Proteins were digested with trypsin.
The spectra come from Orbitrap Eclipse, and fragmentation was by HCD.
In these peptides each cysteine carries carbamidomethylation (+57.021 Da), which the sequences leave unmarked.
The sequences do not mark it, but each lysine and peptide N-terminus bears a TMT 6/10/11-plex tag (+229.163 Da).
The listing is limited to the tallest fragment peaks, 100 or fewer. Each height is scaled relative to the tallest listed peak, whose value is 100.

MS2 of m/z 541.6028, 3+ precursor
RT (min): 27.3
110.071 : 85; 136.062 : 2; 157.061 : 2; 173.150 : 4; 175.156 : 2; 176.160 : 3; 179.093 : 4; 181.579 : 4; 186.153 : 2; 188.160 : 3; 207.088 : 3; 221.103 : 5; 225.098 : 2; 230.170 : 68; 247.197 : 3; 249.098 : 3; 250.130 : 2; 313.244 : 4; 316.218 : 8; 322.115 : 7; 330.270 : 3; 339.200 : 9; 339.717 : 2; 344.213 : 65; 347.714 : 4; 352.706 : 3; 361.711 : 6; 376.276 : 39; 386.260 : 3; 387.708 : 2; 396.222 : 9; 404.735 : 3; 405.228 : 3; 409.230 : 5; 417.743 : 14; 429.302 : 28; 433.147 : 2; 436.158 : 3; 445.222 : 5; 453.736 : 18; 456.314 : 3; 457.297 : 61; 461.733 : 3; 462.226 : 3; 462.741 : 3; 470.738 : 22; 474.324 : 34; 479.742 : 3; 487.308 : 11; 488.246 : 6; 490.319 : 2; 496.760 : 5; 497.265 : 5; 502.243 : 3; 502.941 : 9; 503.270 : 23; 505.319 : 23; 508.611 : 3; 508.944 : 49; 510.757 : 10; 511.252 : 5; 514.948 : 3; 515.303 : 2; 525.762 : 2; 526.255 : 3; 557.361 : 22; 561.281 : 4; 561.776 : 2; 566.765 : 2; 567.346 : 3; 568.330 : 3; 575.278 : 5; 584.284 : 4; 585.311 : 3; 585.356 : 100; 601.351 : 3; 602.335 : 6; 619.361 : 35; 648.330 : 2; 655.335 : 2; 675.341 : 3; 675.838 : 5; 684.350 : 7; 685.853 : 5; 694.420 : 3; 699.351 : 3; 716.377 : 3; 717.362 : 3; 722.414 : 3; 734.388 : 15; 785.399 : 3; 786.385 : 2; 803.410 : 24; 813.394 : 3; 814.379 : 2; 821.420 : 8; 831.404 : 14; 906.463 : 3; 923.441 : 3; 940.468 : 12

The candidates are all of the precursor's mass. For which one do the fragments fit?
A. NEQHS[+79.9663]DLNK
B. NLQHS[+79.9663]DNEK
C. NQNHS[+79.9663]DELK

The answer is B. The b and y ions that match come to 3 for A, 9 for B and 2 for C.

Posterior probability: 99%
Peak labels: Imm-H = 110.07, whole tag = 230.17, a1 = 316.22, b1 = 344.21, b4-H2O^2 = 352.71, b4^2 = 361.71, y1 = 376.28, b5-H3PO4^2 = 396.22, a2 = 429.30, b6-H3PO4^2 = 453.74, b2 = 457.30, y6-H3PO4^2 = 470.74, y2-H2O = 487.31, y2 = 505.32, prec-H3PO4^3 = 508.94, b7-H3PO4^2 = 510.76, a3 = 557.36, b3-H2O = 567.35, b3-NH3 = 568.33, b8-H3PO4^2 = 575.28, b3 = 585.36, y3-H2O = 601.35, y3-NH3 = 602.34, y3 = 619.36, a4 = 694.42, y4-H2O = 716.38, y4-NH3 = 717.36, b4 = 722.41, y4 = 734.39, y5-H3PO4 = 803.41, b6-H3PO4 = 906.46, y6-H3PO4 = 940.47